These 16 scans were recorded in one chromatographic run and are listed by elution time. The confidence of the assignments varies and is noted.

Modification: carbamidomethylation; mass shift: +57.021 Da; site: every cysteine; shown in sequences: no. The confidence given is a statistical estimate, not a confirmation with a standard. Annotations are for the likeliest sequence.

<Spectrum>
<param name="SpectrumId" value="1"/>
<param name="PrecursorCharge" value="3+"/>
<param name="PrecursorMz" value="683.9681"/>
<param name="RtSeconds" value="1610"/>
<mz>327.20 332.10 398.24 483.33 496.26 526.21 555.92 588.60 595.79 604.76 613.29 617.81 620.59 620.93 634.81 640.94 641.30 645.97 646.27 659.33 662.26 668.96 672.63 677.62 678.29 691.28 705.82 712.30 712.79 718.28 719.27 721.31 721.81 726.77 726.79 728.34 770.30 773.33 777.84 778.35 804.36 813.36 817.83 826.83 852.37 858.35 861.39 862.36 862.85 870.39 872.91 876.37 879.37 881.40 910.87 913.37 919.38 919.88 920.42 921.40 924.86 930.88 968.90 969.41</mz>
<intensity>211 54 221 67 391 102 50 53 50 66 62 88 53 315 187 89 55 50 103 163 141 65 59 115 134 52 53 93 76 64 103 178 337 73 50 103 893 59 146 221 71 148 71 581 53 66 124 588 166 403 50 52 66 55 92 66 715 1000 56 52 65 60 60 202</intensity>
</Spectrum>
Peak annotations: y4 (496.26), y5 +Y (659.33), y7 +SS[Phospho] (913.37), y10++ +TGH (604.76), y11++ +D (662.26), y12++ +E (726.77), y13++ +S (770.30), y14++ +L (826.83), y15++ +A (862.36), y16++ +N (919.38), y17++ +V (968.90), b3 +LVN (327.20), b4 +A (398.24), y5-H2O (641.30), y6-H3PO4 (728.34), y12-NH3++ (718.28), y13-H3PO4++ (721.31), y14-H3PO4++ (777.84), y15-H3PO4++ (813.36), y16-H3PO4++ (870.39), y16-NH3++ (910.87), b15-NH3++ (817.83), p-NH3+++ (678.29), y14-H3PO4++ isotope (778.35), y16++ isotope (919.88)
Sequence: LVNALSEDTGHSS[Phospho]YPSHR
Probability correct: 0.70
Next best: LVNALSEDTGHS[Phospho]SYPSHR (prob. 0.20)

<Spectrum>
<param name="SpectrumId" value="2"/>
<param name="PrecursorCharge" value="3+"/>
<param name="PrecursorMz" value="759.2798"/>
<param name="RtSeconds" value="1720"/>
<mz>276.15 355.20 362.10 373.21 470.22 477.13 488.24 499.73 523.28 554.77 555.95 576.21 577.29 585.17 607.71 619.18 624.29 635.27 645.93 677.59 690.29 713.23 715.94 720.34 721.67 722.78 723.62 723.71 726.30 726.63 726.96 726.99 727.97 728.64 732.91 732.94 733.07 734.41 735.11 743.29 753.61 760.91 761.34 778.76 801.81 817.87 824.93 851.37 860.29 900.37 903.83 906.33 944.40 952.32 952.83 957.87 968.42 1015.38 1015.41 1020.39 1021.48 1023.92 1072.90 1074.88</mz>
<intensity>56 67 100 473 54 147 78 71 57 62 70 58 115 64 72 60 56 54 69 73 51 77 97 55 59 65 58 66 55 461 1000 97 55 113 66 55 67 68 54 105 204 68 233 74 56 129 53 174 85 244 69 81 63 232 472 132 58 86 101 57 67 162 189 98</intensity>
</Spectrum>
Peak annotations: y2 +EK (276.15), y3 +P (373.21), y4 +D (488.24), y7 +EYA (851.37), y9 +GL (1021.48), y15++ (900.37), y16++ +D (957.87), y17++ +D (1015.38), y18++ +D (1072.90), b3 +MDD (362.10), b4 +D (477.13), b12++ (713.23), b16++ (952.32), y3-H2O (355.20), y4-H2O (470.22), y18-H3PO4++ (1023.92), b10-H2O++ (619.18), b11-H3PO4++ (607.71), p-H3PO4+++ (726.63), p-NH3+++ (753.61), p-H3PO4+++ isotope (726.96), b16++ isotope (952.83)
Sequence: MDDDSYSHHS[Phospho]GLEYADPEK
Probability correct: 0.50
Next best: MDDDSYS[Phospho]HHSGLEYADPEK (prob. 0.25); MDDDSY[Phospho]SHHSGLEYADPEK (prob. 0.15); MDDDS[Phospho]YSHHSGLEYADPEK (prob. 0.10)

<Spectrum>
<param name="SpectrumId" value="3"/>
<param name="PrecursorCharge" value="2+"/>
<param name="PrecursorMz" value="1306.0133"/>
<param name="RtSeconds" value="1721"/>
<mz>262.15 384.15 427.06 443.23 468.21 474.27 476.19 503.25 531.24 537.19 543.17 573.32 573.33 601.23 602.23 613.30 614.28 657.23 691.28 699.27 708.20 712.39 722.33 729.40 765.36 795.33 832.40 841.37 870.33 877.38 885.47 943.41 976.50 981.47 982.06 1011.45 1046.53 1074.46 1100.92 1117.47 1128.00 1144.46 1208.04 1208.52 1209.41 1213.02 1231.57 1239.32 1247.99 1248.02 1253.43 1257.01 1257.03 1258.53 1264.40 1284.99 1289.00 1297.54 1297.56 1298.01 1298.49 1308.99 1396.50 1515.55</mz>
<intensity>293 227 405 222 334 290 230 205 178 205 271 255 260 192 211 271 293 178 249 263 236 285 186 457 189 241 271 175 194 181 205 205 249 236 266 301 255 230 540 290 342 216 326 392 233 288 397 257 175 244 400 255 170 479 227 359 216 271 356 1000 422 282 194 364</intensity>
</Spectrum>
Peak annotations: y2 +SR (262.15), y5 +PTL (573.33), b6 (601.23), b11 (1074.46), y6-H2O (722.33), y7-H3PO4 (729.40), p-H3PO4++ (1257.03)
Sequence: HTGM[Oxidation]ASIDSSAPETTS[Phospho]DSS[Phospho]PTLSR
Probability correct: 0.15
Next best: HTGM[Oxidation]ASIDSSAPET[Phospho]TSDSS[Phospho]PTLSR (prob. 0.10); HTGM[Oxidation]ASIDSSAPETT[Phospho]SDSS[Phospho]PTLSR (prob. 0.10); anything else (prob. 0.65)

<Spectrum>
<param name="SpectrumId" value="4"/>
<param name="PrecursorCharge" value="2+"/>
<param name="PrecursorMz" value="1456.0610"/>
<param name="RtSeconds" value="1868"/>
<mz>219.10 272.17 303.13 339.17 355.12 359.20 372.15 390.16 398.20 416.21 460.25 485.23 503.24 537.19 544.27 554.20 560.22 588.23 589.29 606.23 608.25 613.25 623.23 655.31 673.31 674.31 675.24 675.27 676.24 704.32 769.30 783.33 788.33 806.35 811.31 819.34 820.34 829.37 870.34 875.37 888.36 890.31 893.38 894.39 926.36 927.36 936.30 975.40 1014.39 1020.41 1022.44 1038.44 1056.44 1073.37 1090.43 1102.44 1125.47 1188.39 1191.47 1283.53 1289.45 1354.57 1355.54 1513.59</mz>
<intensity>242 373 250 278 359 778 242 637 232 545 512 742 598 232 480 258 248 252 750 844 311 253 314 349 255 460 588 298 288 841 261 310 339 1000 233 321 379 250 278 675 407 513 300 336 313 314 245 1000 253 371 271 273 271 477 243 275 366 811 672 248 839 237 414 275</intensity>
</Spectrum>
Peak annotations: y2 +PR (272.17), y3 +S (359.20), y4 +T (460.25), y5 +E (589.29), y6 +D (704.32), y7 +D (819.34), y9 +SS[Phospho] (1073.37), y10 +D (1188.39), y11 +T (1289.45), b4 (416.21), b5 +S (503.24), b8 +STD (806.35), b9 +S (893.38), b10 +Y (1056.44), y8-H3PO4 (888.36), y9-H3PO4 (975.40), y10-H3PO4 (1090.43), y11-H3PO4 (1191.47), b4-H2O (398.20), b5-H2O (485.23), b7-H2O (673.31), b8-H2O (788.33), b9-H2O (875.37), b10-H2O (1038.44), b11-H2O (1125.47), b13-H2O (1283.53), b14-H2O (1354.57), b14-NH3 (1355.54), SQS internal (303.13), SQSS internal (390.16), b9 isotope (894.39)
Sequence: SISQSSTDSYSSAASYTDSS[Phospho]DDETSPR
Probability correct: 0.90
Next best: SISQSSTDSYSSAASYTDS[Phospho]SDDETSPR (prob. 0.05)
Bond coverage: 14 of 26

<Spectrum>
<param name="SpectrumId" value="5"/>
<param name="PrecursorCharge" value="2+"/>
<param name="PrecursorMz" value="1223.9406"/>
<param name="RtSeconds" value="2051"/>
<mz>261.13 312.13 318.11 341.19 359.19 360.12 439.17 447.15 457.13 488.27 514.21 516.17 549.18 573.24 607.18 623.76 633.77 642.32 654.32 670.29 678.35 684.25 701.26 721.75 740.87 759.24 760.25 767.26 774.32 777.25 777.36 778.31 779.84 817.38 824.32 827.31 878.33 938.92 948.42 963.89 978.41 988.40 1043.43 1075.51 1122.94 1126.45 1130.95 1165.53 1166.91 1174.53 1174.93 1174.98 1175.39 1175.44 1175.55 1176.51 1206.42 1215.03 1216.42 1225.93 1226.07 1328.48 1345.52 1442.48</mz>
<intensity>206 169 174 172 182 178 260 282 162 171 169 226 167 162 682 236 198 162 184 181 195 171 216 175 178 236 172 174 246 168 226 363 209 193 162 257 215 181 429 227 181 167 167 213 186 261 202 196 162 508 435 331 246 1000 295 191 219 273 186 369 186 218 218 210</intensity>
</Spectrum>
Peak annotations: y3 +S[Phospho]PR (439.17), y6 +PTH (774.32), y11 (1442.48), y11++ (721.75), b3 +DMA (318.11), b4 +E (447.15), b5 +C (607.18), y3-H3PO4 (341.19), b7-H2O (777.25), p-H3PO4++ (1174.93), p-H3PO4++ isotope (1175.44)
Sequence: DMAECSTPLPEDCS[Phospho]PTHS[Phospho]PR
Probability correct: 0.85
Next best: anything else (prob. 0.15)
Bond coverage: 6 of 19

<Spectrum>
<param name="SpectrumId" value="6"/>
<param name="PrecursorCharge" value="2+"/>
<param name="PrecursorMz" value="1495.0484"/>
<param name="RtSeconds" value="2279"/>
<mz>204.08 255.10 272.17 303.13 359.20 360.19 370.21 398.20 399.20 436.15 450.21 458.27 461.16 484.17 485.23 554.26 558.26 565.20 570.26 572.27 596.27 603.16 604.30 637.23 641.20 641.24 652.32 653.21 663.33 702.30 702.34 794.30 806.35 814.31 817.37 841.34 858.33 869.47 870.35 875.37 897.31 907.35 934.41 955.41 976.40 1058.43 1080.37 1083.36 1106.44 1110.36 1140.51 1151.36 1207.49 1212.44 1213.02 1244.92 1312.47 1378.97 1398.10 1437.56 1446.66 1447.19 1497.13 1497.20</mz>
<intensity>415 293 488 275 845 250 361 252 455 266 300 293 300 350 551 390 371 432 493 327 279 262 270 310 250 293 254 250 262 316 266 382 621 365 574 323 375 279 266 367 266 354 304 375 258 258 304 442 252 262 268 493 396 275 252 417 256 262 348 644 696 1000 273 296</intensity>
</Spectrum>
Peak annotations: y2 +PR (272.17), y3 +S (359.20), y4 +V (458.27), y6 +DE (702.34), y7 +D (817.37), y10 +DSS (1106.44), y11 +T (1207.49), b8 (806.35), y19-H2O++ (1083.36), b4-H2O (398.20), b5-H2O (485.23), b6-H2O (572.27), b9-H2O (875.37), SQS internal (303.13)
Sequence: SISQSSTDSYSS[Phospho]AAS[Phospho]YTDSSDDEVSPR
Probability correct: 0.10
Next best: SISQSSTDSYS[Phospho]SAAS[Phospho]YTDSSDDEVSPR (prob. 0.10); SISQSSTDS[Phospho]YSSAAS[Phospho]YTDSSDDEVSPR (prob. 0.10); S[Phospho]ISQSSTDSYSSAAS[Phospho]YTDSSDDEVSPR (prob. 0.05); anything else (prob. 0.65)

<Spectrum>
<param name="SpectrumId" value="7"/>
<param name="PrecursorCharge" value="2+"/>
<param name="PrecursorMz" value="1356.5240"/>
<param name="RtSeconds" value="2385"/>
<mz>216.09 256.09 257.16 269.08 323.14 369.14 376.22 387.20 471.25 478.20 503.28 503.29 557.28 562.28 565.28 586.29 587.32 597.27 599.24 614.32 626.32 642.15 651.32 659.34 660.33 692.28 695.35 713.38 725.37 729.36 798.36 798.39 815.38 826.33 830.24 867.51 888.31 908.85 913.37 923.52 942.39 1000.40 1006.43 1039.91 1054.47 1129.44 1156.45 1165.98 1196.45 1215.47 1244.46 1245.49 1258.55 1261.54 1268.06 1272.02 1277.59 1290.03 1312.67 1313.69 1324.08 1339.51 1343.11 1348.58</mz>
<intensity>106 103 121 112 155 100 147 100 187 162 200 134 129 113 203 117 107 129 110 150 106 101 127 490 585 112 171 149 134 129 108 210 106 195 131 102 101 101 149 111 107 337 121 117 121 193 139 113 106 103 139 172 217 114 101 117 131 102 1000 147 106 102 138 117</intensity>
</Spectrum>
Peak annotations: y3 +TQK (376.22), y5 +EG (562.28), y6 +P (659.34), y7 +S[Phospho] (826.33), y8 +S (913.37), y9 +S (1000.40), y10 +E (1129.44), y11 +D (1244.46), y8-H3PO4 (815.38), a3 (257.16)
Sequence: GLNTS[Phospho]QESDDDILDESSS[Phospho]PEGTQK
Probability correct: 0.35
Next best: GLNTSQES[Phospho]DDDILDESSS[Phospho]PEGTQK (prob. 0.30); GLNT[Phospho]SQESDDDILDESSS[Phospho]PEGTQK (prob. 0.20); anything else (prob. 0.15)

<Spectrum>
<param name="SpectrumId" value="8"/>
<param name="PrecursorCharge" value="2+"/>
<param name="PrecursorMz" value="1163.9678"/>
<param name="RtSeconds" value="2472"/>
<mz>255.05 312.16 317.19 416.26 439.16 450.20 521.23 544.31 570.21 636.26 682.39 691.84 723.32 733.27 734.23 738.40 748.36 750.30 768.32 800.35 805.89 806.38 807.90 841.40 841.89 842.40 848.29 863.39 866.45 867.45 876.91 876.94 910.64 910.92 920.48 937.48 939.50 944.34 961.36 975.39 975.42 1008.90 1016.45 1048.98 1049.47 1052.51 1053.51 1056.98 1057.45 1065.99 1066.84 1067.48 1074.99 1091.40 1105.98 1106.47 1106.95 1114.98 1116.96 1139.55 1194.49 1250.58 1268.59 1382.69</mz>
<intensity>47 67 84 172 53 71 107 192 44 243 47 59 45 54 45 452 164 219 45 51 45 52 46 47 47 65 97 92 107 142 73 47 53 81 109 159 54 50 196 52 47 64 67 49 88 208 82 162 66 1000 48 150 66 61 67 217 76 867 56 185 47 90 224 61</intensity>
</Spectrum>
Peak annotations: y3 +AAR (317.19), y4 +V (416.26), y5 +Q (544.31), y7 +GH (738.40), y8 +Q (866.45), y9 +A (937.48), y10 +D (1052.51), y11 +S (1139.55), y12 +E (1268.59), y14++ +NL (748.36), y15++ +D (805.89), y16++ +A (841.40), b3 +[Gln->pyro-Glu]-QSL (312.16), y9-NH3 (920.48), y12-H2O (1250.58), b7-H3PO4 (734.23), b8-H3PO4 (848.29), b9-H3PO4 (961.36), p-H3PO4++ (1114.98)
Sequence: [Gln->pyro-Glu]-QSLS[Phospho]S[Phospho]ADNLESDAQGHQVAAR
Probability correct: 0.50
Next best: [Gln->pyro-Glu]-QS[Phospho]LSS[Phospho]ADNLESDAQGHQVAAR (prob. 0.25); [Gln->pyro-Glu]-QS[Phospho]LS[Phospho]SADNLESDAQGHQVAAR (prob. 0.20)

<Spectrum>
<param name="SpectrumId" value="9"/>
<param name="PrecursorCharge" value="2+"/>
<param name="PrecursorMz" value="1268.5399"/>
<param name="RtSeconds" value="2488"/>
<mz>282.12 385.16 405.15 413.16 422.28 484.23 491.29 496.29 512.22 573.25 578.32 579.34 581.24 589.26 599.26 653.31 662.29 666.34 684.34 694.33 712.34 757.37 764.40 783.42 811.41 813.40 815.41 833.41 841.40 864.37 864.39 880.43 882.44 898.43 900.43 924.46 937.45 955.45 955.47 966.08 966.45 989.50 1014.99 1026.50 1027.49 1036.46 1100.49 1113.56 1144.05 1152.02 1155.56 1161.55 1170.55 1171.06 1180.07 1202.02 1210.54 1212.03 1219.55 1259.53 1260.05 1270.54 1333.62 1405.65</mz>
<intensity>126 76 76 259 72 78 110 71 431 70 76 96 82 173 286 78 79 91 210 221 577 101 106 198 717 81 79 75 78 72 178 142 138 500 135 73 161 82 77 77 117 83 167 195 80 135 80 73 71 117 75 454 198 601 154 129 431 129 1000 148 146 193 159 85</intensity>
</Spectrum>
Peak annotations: y3 +FKK (422.28), y4 +S[Phospho] (589.26), y7 +STS (864.39), y9 +AT (1036.46), b3 +HGS (282.12), b4 +M (413.16), b5 +V (512.22), b6 +S (599.26), b7 +L (712.34), b8 +V (811.41), b9 +S (898.43), b10 +G (955.47), b11 +A (1026.50), b12 +S (1113.56), b13 +G (1170.55), b14 +Y (1333.62), y4-H3PO4 (491.29), y5-H3PO4 (578.32), b6-H2O (581.24), b7-H2O (694.33), b9-H2O (880.43), b10-H2O (937.45), a5 (484.23), a7 (684.34), a8 (783.42), p-H3PO4++ (1219.55), p-H2O++ (1259.53), p-NH3++ (1260.05)
Sequence: HGSMVSLVSGASGYS[Phospho]ATSTSS[Phospho]FKK
Probability correct: 0.60
Next best: HGSMVSLVSGASGYS[Phospho]ATSTS[Phospho]SFKK (prob. 0.15); HGSMVSLVSGASGYSAT[Phospho]STSS[Phospho]FKK (prob. 0.05); anything else (prob. 0.20)

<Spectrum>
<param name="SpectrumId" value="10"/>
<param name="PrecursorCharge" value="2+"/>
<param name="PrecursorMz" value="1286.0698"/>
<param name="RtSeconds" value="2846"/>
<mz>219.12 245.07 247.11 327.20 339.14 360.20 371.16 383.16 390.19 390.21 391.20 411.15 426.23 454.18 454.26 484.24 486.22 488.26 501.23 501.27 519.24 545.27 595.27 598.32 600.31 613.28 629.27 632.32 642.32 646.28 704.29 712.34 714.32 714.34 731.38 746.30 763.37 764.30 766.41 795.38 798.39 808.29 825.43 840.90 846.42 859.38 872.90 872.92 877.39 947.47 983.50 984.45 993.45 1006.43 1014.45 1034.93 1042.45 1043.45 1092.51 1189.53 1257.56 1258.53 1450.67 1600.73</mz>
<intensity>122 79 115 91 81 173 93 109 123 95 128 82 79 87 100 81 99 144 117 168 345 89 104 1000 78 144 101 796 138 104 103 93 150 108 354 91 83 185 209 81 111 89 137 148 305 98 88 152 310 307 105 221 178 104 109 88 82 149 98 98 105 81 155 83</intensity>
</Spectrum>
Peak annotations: y3 +DQK (390.19), y4 +E (519.24), y5 +L (632.32), y6 +V (731.38), y7 +D (846.42), y8 +T (947.47), y13 (1450.67), y19++ (1042.45), b2 +M[Oxidation]V (247.11), b3 +I (360.20), b4 +Q (488.26), b5 +G (545.27), b6 +P (642.32), y4-H2O (501.23), y16-H3PO4++ (872.90), y19-H3PO4++ (993.45), b7-NH3 (712.34), b8-H3PO4 (798.39), a2 (219.12), LEDQ internal (486.22)
Sequence: M[Oxidation]VIQGPSS[Phospho]PQGEAM[Oxidation]VTDVLEDQK
Probability correct: 0.95
Next best: none in contention
Bond coverage: 12 of 22

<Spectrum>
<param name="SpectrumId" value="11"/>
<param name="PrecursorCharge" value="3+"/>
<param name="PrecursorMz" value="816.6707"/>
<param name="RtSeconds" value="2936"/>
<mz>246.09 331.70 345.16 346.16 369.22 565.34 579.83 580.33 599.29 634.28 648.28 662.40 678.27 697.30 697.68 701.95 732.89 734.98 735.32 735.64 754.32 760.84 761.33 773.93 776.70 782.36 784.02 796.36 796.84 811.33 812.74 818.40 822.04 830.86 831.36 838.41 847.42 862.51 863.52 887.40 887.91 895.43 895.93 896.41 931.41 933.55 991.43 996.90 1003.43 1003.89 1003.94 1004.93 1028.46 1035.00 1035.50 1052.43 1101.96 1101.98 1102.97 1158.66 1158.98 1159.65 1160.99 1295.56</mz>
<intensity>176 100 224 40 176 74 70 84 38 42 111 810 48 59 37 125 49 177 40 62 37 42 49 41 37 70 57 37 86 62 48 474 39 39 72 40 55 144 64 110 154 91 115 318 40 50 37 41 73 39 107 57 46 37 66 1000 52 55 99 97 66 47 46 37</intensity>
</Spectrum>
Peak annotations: y17++ (1052.43), y17+++ (701.95), y18+++ +V (734.98), y19++ +N (1158.98), b2 +MN (246.09), b3 +V (345.16), y17-H3PO4++ (1003.43), p-H3PO4+++ (784.02), y17-H3PO4++ isotope (1003.94)
Sequence: MNVPETMNEVLDM[Oxidation]S[Phospho]DDEVRK
Probability correct: 0.40
Next best: MNVPETM[Oxidation]NEVLDMS[Phospho]DDEVRK (prob. 0.20); anything else (prob. 0.40)

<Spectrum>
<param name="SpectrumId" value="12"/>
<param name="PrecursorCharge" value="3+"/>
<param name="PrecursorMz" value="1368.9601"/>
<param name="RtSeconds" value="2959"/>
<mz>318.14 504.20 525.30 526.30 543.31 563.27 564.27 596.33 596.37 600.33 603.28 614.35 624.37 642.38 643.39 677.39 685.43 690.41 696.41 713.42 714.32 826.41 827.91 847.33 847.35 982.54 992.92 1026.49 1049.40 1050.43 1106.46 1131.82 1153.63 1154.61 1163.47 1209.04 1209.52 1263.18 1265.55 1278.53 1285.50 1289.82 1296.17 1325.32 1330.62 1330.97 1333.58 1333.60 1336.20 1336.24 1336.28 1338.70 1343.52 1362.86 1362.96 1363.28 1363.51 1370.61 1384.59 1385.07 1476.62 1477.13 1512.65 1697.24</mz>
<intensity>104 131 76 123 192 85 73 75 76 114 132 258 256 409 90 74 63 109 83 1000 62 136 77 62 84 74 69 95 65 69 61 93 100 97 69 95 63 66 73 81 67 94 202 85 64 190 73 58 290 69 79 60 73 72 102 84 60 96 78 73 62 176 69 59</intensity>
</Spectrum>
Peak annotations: y6 (690.41), y15++ (826.41), y19++ (1026.49), y22++ +PTS[Phospho] (1209.04), y25++ +PSS[Phospho] (1384.59), y27++ +PS (1476.62), b6 (543.31), b7 +V (642.38), b8 +A (713.42), b13 (1153.63), b6-H2O (525.30), b7-H2O (624.37), p-H3PO4+++ (1336.28), p-H2O+++ (1362.96), p-NH3+++ (1363.28), y27++ isotope (1477.13)
Sequence: IVVGSSVAPGNTAPSPSS[Phospho]PTS[Phospho]PTSDATTSLEMNNPHAIPR
Probability correct: 0.30
Next best: IVVGSSVAPGNTAPS[Phospho]PSSPTS[Phospho]PTSDATTSLEMNNPHAIPR (prob. 0.10); IVVGSSVAPGNTAPSPS[Phospho]SPTS[Phospho]PTSDATTSLEMNNPHAIPR (prob. 0.05); anything else (prob. 0.55)

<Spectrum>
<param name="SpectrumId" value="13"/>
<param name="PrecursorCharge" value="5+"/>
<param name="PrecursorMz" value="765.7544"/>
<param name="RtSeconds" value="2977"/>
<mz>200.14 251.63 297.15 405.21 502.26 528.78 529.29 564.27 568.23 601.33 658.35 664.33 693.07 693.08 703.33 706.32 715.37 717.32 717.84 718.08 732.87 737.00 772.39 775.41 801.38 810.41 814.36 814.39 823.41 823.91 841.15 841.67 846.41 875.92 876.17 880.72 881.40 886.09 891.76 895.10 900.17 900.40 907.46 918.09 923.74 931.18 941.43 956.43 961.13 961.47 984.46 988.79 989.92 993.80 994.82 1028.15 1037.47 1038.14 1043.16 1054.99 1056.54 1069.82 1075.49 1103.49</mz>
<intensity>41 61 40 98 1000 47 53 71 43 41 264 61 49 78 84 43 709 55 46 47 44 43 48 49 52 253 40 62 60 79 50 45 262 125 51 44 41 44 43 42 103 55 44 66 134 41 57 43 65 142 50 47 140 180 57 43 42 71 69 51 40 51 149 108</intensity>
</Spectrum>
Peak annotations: y3 +ETR (405.21), y4 +P (502.26), y4++ (251.63), y5 +V (601.33), y6 +G (658.35), y7 +G (715.37), y8 +M (846.41), y10 +PL (1056.54), y10++ (528.78), y15++ (810.41), b22++ (1103.49), b26+++ (880.72), b27+++ +E (923.74), b29+++ +PL (993.80), b30+++ +M (1037.47), b32+++ +GG (1075.49), b3-H3PO4 (297.15), a2 (200.14), PHVTE internal (564.27)
Sequence: NIS[Phospho]AGSLGSLLGHHHGQGAESDPHVTEPLMGGVPETR
Probability correct: 0.35
Next best: NISAGS[Phospho]LGSLLGHHHGQGAESDPHVTEPLMGGVPETR (prob. 0.20); NISAGSLGS[Phospho]LLGHHHGQGAESDPHVTEPLMGGVPETR (prob. 0.20); NISAGSLGSLLGHHHGQGAES[Phospho]DPHVTEPLMGGVPETR (prob. 0.10)

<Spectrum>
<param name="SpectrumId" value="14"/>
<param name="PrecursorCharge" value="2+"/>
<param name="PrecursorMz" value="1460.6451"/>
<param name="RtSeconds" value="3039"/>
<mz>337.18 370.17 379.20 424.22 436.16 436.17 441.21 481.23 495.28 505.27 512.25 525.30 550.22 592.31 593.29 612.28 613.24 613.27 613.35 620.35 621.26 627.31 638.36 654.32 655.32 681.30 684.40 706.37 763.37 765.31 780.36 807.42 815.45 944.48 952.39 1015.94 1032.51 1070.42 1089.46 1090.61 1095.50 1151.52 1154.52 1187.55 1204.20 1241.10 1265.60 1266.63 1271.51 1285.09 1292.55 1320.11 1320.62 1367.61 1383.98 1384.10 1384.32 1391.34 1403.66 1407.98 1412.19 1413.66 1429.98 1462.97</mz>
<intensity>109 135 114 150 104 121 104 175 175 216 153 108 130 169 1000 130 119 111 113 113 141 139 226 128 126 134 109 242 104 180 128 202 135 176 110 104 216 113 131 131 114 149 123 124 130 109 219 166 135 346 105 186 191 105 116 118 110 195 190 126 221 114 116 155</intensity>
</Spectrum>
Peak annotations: y5 (593.29), y6 +L (706.37), y7 +T (807.42), y8 +H (944.48), y11 +SFS (1265.60), y27++ (1367.61), b5 (550.22), b6 +A (621.26), b8 +SG (765.31), b11 +MSS (1070.42)
Sequence: VSS[Phospho]PVASGMSSPSGGSTVSFSHTLPDFSK
Probability correct: 0.70
Next best: VS[Phospho]SPVASGMSSPSGGSTVSFSHTLPDFSK (prob. 0.05); VSSPVASGMSS[Phospho]PSGGSTVSFSHTLPDFSK (prob. 0.05); anything else (prob. 0.20)

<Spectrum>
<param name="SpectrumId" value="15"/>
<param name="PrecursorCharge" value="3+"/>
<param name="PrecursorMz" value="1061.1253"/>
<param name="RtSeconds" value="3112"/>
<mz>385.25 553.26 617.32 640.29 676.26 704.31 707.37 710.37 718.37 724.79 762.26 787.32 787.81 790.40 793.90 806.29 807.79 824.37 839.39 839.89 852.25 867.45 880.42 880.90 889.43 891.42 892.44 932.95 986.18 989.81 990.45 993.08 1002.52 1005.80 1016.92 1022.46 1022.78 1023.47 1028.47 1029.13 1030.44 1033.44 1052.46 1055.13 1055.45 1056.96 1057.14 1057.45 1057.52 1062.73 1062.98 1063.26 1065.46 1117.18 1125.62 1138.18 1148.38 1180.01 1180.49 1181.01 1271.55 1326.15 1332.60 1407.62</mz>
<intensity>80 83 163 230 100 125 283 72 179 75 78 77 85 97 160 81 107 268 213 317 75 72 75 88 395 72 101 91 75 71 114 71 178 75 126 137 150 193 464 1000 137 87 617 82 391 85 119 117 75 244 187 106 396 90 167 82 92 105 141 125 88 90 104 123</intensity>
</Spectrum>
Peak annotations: y5 (617.32), y6 +T (718.37), y8 +GN (889.43), y9 +L (1002.52), y13++ (707.37), y15++ +PS[Phospho] (839.39), y18++ +SST[Phospho] (1016.92), y19++ +P (1065.46), y23++ (1271.55), b5 (553.26), b6 +S (640.29), b8 +PS (824.37), b10 +PM (1052.46), y15-H3PO4++ (790.40), y16-H3PO4++ (880.90), p-H3PO4+++ (1028.47), p-H2O+++ (1055.13), p-NH3+++ (1055.45), PS[Phospho]PSLN internal (676.26), y15++ isotope (839.89)
Sequence: [Gln->pyro-Glu]-QEKPSSPSPMPSST[Phospho]PS[Phospho]PSLNLGNTEEAIR
Probability correct: 0.55
Next best: [Gln->pyro-Glu]-QEKPSSPSPMPSS[Phospho]TPS[Phospho]PSLNLGNTEEAIR (prob. 0.15); [Gln->pyro-Glu]-QEKPSSPSPMPS[Phospho]STPS[Phospho]PSLNLGNTEEAIR (prob. 0.15); anything else (prob. 0.15)

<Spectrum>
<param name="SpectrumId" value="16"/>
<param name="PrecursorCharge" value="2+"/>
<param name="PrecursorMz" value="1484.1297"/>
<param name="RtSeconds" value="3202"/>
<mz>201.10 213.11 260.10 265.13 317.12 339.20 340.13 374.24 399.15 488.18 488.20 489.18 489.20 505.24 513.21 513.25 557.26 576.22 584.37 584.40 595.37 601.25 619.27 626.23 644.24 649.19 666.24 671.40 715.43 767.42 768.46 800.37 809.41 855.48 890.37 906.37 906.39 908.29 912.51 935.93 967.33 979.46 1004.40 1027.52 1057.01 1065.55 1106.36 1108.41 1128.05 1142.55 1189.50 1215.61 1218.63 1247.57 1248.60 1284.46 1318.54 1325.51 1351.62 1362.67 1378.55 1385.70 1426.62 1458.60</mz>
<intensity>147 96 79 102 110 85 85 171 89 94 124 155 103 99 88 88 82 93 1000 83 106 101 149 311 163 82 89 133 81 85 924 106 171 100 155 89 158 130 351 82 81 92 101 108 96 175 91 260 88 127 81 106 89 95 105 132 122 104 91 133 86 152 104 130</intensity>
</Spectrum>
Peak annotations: y4 (374.24), y6 +PL (584.37), y7 +S (671.40), y8 +P (768.46), y9 +S (855.48), y10 +G (912.51), y13 +TSD (1215.61), y14 +F (1362.67), b2 +MQ (260.10), b4 +NN (488.18), b6-H3PO4 (644.24), b8-H2O (908.29), b10-H3PO4 (1108.41)
Sequence: MQNNSS[Phospho]PSIS[Phospho]PNTSFTSDGSPSPLGGIK
Probability correct: 0.40
Next best: MQNNSS[Phospho]PS[Phospho]ISPNTSFTSDGSPSPLGGIK (prob. 0.15); MQNNS[Phospho]SPSIS[Phospho]PNTSFTSDGSPSPLGGIK (prob. 0.10); MQNNSS[Phospho]PSISPNTS[Phospho]FTSDGSPSPLGGIK (prob. 0.10); anything else (prob. 0.25)

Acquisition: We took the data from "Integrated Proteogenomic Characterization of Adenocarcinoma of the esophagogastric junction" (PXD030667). Taxonomy: Homo sapiens. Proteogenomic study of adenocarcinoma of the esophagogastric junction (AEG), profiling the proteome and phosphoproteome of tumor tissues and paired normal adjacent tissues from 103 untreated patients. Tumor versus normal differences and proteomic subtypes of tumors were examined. The digestion used trypsin. Instrument | autoflex.